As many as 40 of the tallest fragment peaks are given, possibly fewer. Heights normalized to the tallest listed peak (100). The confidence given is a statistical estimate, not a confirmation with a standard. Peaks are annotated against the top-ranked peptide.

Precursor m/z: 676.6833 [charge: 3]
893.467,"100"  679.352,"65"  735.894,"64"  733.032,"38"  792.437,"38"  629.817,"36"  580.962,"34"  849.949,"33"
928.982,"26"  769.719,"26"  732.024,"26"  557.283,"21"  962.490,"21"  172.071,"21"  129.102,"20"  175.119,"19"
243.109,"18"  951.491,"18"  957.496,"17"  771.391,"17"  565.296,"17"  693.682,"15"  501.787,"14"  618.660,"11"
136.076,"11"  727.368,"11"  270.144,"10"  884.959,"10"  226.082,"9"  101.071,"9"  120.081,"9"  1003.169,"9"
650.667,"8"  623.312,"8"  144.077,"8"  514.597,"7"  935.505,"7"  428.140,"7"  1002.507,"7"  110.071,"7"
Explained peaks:
175.12  y1
565.30  y10++
629.82  y11++
679.35  y12++
735.89  y13++
792.44  y14++
849.95  y15++
893.47  y16++
928.98  y17++
957.50  y18++
172.07  b2
243.11  b3
884.96  y16-NH3++
226.08  b3-NH3
428.14  b5-NH3
144.08  a2
110.07  imm H
120.08  imm F
Ranking:
#1 NGASDLLVEAFGEIGRHSR 99%
Modifications: none | Precursor mass error: +4.7 ppm | Share of listed intensity explained: 59% | Bonds covered: 10 of 18 | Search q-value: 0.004 | Protein match: Endoribonuclease L-PSP (Amuc_1705, B2UMG7) | Residues: 114-132 | Measured neutral mass: 2027.028 Da | Order not shown by the fragments: A10-S18

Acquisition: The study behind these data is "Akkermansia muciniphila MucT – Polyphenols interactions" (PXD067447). Source species: Akkermansia muciniphila ATCC BAA-835. Conditions of this sample: strain: MucT (ATCC BAA-835); material: cells; medium: basal medium; treatment: vehicle control; time: 12 h. The protease used was trypsin. Mass spectrometer Orbitrap Exploris 480, fragmentation HCD.